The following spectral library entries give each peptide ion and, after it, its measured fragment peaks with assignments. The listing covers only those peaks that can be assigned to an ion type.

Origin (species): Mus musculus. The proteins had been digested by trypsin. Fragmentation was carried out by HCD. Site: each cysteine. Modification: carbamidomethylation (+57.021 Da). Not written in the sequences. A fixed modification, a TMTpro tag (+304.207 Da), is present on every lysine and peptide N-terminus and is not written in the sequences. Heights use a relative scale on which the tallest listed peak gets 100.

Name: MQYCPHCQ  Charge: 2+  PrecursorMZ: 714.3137
1121.518 : 15 [b6]
1093.525 : 9 [a6]
992.370 : 3 [y7]
984.460 : 3 [b5]
975.344 : 4 [y7-NH3]
887.408 : 100 [b4]
870.385 : 3 [b4-NH3]
864.312 : 6 [y6]
859.414 : 31 [a4]
727.378 : 46 [b3]
705.800 : 7 [parent-NH3++]
705.308 : 3 [parent-H2O++]
701.249 : 8 [y5]
699.383 : 9 [a3]
641.280 : 18 [b7++]
564.314 : 34 [b2]
561.264 : 33 [b6++]
541.219 : 46 [y4]
536.318 : 4 [a2]
523.209 : 4 [y4-H2O]
444.166 : 24 [y3]
436.255 : 18 [b1]
408.261 : 4 [a1]
395.150 : 12 [int(CPH)]
307.107 : 33 [y2]
305.213 : 3 [tag ion]
298.097 : 7 [int(HC)]
290.081 : 8 [y2-NH3]
289.096 : 13 [y2-H2O]
235.119 : 32 [int(PH)]
207.124 : 41 [int(PH-CO)]
147.076 : 2 [y1]
136.076 : 15 [imm. Y]
Confidence: almost certain, 99%

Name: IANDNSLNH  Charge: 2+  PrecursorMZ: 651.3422
1146.610 : 72 [b8]
1118.615 : 9 [a8]
1032.563 : 29 [b7]
1004.565 : 8 [a7]
919.479 : 39 [b6]
901.469 : 20 [b6-H2O]
832.449 : 16 [b5]
718.406 : 40 [b4]
642.829 : 20 [parent-NH3++]
642.338 : 19 [parent-H2O++]
603.378 : 16 [b3]
584.276 : 10 [y5]
489.336 : 13 [b2]
418.298 : 27 [b1]
390.304 : 8 [a1]
305.215 : 22 [tag ion]
270.119 : 54 [y2]
253.093 : 21 [y2-NH3]
252.109 : 21 [y2-H2O]
156.077 : 100 [y1]
Confidence: almost certain, 99%